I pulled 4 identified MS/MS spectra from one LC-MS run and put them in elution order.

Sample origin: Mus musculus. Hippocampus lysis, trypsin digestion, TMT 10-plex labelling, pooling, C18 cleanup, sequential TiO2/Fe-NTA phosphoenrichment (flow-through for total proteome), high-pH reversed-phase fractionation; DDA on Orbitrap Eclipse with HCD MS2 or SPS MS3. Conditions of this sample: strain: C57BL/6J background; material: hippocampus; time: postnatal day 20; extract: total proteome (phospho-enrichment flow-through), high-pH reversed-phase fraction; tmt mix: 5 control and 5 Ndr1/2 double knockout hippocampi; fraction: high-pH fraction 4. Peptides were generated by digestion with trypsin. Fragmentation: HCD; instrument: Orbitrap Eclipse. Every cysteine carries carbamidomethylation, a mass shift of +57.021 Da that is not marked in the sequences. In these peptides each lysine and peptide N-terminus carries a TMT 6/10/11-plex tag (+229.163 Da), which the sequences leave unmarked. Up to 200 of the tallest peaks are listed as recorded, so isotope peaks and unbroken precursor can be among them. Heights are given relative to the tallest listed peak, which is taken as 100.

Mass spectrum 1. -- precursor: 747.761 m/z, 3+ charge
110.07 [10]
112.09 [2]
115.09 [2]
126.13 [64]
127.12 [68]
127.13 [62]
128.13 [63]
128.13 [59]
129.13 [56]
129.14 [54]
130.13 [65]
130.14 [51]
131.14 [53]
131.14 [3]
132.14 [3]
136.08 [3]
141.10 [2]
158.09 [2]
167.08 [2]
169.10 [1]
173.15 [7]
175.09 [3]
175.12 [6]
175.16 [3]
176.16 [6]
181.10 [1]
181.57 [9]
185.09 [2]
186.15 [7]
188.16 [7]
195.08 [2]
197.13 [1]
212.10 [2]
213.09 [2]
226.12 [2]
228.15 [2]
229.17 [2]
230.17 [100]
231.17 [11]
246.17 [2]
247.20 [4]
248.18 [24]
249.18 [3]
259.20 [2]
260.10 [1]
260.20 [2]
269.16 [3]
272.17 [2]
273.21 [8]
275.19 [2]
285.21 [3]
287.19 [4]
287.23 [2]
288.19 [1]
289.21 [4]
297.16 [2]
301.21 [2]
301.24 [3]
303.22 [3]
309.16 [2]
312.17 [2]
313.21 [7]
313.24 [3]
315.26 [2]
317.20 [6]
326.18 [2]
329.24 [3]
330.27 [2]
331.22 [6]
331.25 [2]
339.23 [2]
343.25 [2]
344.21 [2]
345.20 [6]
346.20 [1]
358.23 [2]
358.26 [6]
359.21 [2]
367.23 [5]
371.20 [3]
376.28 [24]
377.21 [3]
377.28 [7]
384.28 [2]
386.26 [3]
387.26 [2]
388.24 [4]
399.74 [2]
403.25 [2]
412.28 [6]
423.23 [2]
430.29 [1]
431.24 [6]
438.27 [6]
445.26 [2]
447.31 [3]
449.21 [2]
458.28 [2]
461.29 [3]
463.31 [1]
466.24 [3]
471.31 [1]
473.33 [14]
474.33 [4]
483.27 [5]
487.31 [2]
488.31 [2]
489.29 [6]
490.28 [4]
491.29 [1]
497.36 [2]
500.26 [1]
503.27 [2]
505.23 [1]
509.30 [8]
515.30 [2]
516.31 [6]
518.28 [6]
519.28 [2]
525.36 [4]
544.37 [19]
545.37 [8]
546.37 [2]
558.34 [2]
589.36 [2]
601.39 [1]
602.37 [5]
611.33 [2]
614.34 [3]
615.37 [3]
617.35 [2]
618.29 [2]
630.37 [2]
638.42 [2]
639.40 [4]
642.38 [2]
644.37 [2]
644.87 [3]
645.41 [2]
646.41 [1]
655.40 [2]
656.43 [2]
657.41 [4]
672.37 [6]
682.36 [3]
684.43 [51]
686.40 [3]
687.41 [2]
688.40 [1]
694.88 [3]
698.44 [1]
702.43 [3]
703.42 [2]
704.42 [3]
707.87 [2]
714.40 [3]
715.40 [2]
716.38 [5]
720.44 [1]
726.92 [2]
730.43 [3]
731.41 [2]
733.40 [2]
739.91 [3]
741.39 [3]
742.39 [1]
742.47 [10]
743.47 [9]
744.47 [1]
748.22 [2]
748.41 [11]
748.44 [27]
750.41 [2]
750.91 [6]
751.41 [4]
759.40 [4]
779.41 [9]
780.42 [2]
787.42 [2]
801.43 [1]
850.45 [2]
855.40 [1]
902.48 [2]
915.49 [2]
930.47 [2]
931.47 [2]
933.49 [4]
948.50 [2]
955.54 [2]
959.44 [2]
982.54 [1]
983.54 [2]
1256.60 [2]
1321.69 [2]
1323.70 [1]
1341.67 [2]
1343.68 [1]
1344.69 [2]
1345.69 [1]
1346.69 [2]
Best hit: SNSPVSEKPDPTPAK [99%]
Source protein: Protein kinase C binding protein 1 (Zmynd8, Q80Y82)
Interpreted peaks:
376.28	y1
447.31	y2
544.37	y3
645.41	y4
742.47	y5
317.20	b1
431.24	b2
518.28	b3
714.40	b5
801.43	b6
930.47	b7
644.37	b8^2
750.41	b10^2
358.26	y1-H2O
430.29	y2-NH3
500.26	b3-H2O
289.21	a1
403.25	a2
490.28	a3
686.40	a5
902.48	a7
230.17	whole tag
126.13	reporter ion
127.12	reporter ion
127.13	reporter ion
128.13	reporter ion
128.13	reporter ion
129.13	reporter ion
129.14	reporter ion
130.13	reporter ion
130.14	reporter ion
131.14	reporter ion
131.14	reporter ion
132.14	reporter ion iso1
231.17	whole tag iso1
377.28	y1 iso1
491.29	a3 iso1
519.28	b3 iso1
545.37	y3 iso1
546.37	y3 iso2
644.87	b8^2 iso1
646.41	y4 iso1
687.41	a5 iso1
688.40	a5 iso2
715.40	b5 iso1
743.47	y5 iso1
744.47	y5 iso2
931.47	b7 iso1

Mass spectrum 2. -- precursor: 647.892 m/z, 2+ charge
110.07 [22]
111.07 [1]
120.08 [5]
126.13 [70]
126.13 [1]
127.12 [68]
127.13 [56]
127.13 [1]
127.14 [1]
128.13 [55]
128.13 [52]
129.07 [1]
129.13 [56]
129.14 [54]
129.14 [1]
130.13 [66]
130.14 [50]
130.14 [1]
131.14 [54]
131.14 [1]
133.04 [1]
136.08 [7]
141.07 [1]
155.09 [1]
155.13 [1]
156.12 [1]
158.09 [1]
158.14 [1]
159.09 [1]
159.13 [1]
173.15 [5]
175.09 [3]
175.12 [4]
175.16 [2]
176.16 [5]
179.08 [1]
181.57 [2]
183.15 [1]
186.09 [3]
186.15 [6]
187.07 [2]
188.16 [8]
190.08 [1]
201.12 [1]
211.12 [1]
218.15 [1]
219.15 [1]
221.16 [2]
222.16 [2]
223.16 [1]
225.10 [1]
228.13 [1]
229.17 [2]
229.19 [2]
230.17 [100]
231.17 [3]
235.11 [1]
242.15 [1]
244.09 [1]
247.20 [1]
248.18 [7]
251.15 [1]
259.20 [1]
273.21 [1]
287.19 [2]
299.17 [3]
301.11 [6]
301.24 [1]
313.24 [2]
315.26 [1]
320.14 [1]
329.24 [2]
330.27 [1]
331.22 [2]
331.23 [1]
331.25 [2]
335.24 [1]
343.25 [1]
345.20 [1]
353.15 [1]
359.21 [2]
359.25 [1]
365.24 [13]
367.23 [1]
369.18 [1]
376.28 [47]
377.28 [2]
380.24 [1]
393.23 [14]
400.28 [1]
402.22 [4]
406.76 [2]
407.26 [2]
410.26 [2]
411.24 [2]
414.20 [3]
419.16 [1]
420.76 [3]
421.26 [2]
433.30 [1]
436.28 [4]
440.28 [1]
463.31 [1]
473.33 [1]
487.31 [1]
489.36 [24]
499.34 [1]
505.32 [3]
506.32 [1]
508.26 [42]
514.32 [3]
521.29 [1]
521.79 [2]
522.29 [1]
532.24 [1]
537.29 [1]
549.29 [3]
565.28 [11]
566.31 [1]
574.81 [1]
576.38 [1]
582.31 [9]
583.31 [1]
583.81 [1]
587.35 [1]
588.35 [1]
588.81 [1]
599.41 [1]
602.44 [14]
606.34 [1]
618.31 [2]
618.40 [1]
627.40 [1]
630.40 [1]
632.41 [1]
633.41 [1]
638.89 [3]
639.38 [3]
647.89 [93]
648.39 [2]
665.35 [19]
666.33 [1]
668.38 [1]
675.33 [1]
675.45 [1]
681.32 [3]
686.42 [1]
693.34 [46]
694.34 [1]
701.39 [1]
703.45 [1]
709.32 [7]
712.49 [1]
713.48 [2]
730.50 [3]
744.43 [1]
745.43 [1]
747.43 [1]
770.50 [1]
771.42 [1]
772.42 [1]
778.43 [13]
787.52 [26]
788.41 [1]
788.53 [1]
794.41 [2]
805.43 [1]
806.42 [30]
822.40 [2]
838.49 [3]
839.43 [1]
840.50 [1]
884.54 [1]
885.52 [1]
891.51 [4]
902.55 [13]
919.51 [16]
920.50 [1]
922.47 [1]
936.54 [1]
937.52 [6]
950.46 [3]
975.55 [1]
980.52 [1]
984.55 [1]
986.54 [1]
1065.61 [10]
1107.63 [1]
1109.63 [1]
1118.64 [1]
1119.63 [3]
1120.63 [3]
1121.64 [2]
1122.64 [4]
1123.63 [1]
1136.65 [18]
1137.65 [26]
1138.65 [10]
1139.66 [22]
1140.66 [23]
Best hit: YDGQLLK [99%]
Source protein: Intermembrane lipid transfer protein VPS13A (Vps13a, Q5H8C4)
Interpreted peaks:
376.28	y1
489.36	y2
602.44	y3
730.50	y4
787.52	y5
902.55	y6
393.23	b1
508.26	b2
565.28	b3
693.34	b4
806.42	b5
919.51	b6
359.25	y1-NH3
712.49	y4-H2O
713.48	y4-NH3
770.50	y5-NH3
884.54	y6-H2O
885.52	y6-NH3
675.33	b4-H2O
788.41	b5-H2O
365.24	a1
537.29	a3
665.35	a4
778.43	a5
891.51	a6
638.89	p-H2O^2
639.38	p-NH3^2
647.89	p^2
158.09	internal GQ-CO
186.09	internal GQ
242.15	internal QL
299.17	internal GQL
301.11	internal DGQ
414.20	internal DGQL
136.08	immonium Y
230.17	whole tag
126.13	reporter ion
126.13	reporter ion
127.12	reporter ion
127.13	reporter ion
127.13	reporter ion
127.14	reporter ion
128.13	reporter ion
128.13	reporter ion
129.13	reporter ion
129.14	reporter ion
129.14	reporter ion
130.13	reporter ion
130.14	reporter ion
130.14	reporter ion
131.14	reporter ion
131.14	reporter ion
231.17	whole tag iso1
377.28	y1 iso1
648.39	p^2 iso1
788.53	y5 iso1

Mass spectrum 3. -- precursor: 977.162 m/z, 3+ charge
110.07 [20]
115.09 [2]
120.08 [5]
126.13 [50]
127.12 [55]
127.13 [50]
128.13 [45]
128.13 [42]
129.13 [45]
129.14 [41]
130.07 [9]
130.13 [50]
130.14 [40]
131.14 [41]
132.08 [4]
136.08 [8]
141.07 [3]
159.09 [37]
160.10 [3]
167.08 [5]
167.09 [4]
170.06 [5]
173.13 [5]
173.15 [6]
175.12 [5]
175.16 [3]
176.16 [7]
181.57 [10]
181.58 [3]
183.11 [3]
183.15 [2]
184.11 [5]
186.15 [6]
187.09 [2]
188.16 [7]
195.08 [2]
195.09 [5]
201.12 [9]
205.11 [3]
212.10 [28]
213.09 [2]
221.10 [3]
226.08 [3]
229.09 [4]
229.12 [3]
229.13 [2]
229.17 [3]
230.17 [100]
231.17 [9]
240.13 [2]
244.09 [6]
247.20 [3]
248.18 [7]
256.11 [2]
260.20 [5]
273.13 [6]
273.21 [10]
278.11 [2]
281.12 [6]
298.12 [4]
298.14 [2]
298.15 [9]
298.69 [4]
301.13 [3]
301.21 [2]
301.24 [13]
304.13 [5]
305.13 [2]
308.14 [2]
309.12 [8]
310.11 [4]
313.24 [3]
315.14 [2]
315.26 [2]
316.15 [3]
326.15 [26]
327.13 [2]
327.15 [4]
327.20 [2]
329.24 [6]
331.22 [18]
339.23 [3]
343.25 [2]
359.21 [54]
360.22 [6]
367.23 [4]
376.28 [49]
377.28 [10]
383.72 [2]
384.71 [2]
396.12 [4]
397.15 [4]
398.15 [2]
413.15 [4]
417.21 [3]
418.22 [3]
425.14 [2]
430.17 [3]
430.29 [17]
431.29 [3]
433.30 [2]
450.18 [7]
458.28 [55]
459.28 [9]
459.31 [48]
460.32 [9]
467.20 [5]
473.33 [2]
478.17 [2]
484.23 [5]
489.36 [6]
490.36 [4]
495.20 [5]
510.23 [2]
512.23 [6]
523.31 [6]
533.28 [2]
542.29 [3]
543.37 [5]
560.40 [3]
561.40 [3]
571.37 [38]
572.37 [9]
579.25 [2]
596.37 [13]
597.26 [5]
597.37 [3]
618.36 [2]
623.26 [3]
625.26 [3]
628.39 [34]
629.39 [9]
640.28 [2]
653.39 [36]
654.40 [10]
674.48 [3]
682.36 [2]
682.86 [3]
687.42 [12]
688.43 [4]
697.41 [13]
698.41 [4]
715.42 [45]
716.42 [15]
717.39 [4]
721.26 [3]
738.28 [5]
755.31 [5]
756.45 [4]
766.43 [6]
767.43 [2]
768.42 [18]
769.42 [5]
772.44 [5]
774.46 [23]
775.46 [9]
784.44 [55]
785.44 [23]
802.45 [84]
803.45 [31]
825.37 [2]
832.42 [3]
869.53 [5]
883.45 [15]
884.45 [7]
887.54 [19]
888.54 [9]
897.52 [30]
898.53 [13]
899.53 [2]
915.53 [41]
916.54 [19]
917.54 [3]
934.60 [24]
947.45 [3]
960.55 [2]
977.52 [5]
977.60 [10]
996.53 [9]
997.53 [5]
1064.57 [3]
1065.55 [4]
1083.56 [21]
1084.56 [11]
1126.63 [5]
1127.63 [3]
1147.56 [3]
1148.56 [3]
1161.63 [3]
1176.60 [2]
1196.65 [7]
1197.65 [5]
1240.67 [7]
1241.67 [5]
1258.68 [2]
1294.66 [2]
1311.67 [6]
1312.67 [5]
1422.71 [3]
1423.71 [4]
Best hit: EVLGSSLPNNWQDISLDDGHM(ox)K [99%]
Source protein: Large ribosomal subunit protein mL50 (Mrpl50, Q8VDT9)
Interpreted peaks:
376.28	y1
523.31	y2
717.39	y4
832.42	y5
947.45	y6
1147.56	y8
359.21	b1
458.28	b2
571.37	b3
628.39	b4
715.42	b5
802.45	b6
915.53	b7
1126.63	b9
1240.67	b10
459.31	y2-CH4SO
596.37	y3-CH4SO
653.39	y4-CH4SO
768.42	y5-CH4SO
883.45	y6-CH4SO
996.53	y7-CH4SO
1083.56	y8-CH4SO
1196.65	y9-CH4SO
1311.67	y10-CH4SO
697.41	b5-H2O
784.44	b6-H2O
897.52	b7-H2O
331.22	a1
430.29	a2
543.37	a3
687.42	a5
774.46	a6
887.54	a7
167.09	internal GH-CO
173.13	internal SL-CO
183.11	internal SL-H2O
184.11	internal PN-CO
195.09	internal GH
201.12	internal SL
212.10	internal PN
229.09	internal NN
229.12	internal DI
244.09	internal QD
273.13	internal NW-CO
298.14	internal DIS-H2O
301.13	internal NW
310.11	internal DGH
315.14	internal WQ
316.15	internal DIS
326.15	internal PNN
425.14	internal DDGH
430.17	internal WQD
512.23	internal PNNW
640.28	internal PNNWQ
755.31	internal PNNWQD
110.07	immonium H
159.09	immonium W
230.17	whole tag
126.13	reporter ion
127.12	reporter ion
127.13	reporter ion
128.13	reporter ion
128.13	reporter ion
129.13	reporter ion
129.14	reporter ion
130.13	reporter ion
130.14	reporter ion
131.14	reporter ion
160.10	immonium W iso1
231.17	whole tag iso1
327.15	internal PNN iso1
360.22	b1 iso1
377.28	y1 iso1
431.29	a2 iso1
459.28	b2 iso1
460.32	y2-CH4SO iso1
572.37	b3 iso1
597.37	y3-CH4SO iso1
629.39	b4 iso1
654.40	y4-CH4SO iso1
688.43	a5 iso1
698.41	b5-H2O iso1
716.42	b5 iso1
769.42	y5-CH4SO iso1
775.46	a6 iso1
785.44	b6-H2O iso1
803.45	b6 iso1
884.45	y6-CH4SO iso1
888.54	a7 iso1
898.53	b7-H2O iso1
899.53	b7-H2O iso2
916.54	b7 iso1
917.54	b7 iso2
997.53	y7-CH4SO iso1
1084.56	y8-CH4SO iso1
1127.63	b9 iso1
1148.56	y8 iso1
1197.65	y9-CH4SO iso1
1241.67	b10 iso1
1312.67	y10-CH4SO iso1

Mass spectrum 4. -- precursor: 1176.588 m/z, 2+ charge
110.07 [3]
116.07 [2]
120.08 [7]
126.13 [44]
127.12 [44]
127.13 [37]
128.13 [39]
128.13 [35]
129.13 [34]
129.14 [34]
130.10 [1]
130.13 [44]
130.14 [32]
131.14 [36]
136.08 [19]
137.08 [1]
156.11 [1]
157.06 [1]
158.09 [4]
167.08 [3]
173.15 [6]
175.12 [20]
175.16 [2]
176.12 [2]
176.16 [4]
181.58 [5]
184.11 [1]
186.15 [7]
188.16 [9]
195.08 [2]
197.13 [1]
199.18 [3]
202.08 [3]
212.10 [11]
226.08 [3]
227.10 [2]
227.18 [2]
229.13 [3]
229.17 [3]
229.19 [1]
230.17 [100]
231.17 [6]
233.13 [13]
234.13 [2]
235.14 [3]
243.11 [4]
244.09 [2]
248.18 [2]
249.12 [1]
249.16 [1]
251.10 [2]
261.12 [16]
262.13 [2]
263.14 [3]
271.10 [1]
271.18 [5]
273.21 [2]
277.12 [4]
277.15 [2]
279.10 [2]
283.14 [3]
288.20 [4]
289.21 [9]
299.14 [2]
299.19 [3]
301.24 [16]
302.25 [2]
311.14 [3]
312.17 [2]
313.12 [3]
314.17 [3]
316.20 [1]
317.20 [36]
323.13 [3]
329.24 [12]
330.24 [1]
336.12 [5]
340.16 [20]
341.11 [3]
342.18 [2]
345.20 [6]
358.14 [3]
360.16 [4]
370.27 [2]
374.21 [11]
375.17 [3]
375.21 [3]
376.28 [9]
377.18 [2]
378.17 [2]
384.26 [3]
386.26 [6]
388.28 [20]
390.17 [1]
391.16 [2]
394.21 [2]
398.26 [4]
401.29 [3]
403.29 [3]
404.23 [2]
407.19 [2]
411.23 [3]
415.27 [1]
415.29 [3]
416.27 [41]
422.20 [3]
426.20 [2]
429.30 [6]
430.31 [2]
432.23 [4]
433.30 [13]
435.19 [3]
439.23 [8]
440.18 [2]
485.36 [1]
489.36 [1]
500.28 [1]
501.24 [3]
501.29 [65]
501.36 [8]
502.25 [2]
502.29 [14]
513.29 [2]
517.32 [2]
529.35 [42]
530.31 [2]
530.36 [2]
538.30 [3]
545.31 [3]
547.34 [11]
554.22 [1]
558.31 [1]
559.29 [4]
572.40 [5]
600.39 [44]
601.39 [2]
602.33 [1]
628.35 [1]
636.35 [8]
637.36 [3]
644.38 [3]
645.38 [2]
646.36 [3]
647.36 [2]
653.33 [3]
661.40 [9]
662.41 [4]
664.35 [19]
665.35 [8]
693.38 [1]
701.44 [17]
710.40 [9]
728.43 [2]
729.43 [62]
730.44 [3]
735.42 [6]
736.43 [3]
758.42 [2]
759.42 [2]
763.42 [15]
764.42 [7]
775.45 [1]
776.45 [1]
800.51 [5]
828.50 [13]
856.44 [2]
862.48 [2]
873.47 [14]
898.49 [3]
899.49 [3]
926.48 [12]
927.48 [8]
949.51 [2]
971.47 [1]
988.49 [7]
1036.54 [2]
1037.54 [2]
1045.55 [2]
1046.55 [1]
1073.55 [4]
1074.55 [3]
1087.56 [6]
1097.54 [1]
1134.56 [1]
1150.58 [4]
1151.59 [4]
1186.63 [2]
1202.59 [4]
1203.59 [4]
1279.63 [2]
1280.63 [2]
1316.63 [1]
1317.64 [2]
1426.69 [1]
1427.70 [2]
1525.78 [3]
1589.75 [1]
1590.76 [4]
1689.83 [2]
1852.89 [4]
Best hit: VGDYVYFENSSSNPYLIR [99%]
Interpreted peaks:
175.12	y1
288.20	y2
401.29	y3
661.40	y5
775.45	y6
862.48	y7
949.51	y8
1036.54	y9
1150.58	y10
1279.63	y11
1426.69	y12
1589.75	y13
329.24	b1
386.26	b2
501.29	b3
664.35	b4
763.42	b5
926.48	b6
1073.55	b7
1202.59	b8
1316.63	b9
158.09	y1-NH3
271.18	y2-NH3
384.26	y3-NH3
644.38	y5-NH3
758.42	y6-NH3
301.24	a1
636.35	a4
735.42	a5
898.49	a6
1045.55	a7
336.12	internal GDY
374.21	internal PYL
375.17	internal NPY
378.17	internal DYV
391.16	internal FEN
426.20	internal YVY
435.19	internal GDYV
440.18	internal YFE
554.22	internal YFEN
120.08	immonium F
136.08	immonium Y
230.17	whole tag
126.13	reporter ion
127.12	reporter ion
127.13	reporter ion
128.13	reporter ion
128.13	reporter ion
129.13	reporter ion
129.14	reporter ion
130.13	reporter ion
130.14	reporter ion
131.14	reporter ion
137.08	immonium Y iso1
176.12	y1 iso1
231.17	whole tag iso1
302.25	a1 iso1
330.24	b1 iso1
375.21	internal PYL iso1
502.29	b3 iso1
637.36	a4 iso1
645.38	y5-NH3 iso1
662.41	y5 iso1
665.35	b4 iso1
736.43	a5 iso1
759.42	y6-NH3 iso1
764.42	b5 iso1
776.45	y6 iso1
899.49	a6 iso1
927.48	b6 iso1
1046.55	a7 iso1
1074.55	b7 iso1
1151.59	y10 iso1
1203.59	b8 iso1
1280.63	y11 iso1
1317.64	b9 iso1
Probably mixed in: SVLAEVPNQVVDYYNGK (2+, m/z 1177.15): y1 376.28, b2 416.27, y2 433.30, b3 529.35, y3 547.34, b4 600.39, y4 710.40, b5 729.43, b6 828.50, y5 873.47, y6 988.49, y7 1087.56, y8 1186.63, y11 1525.78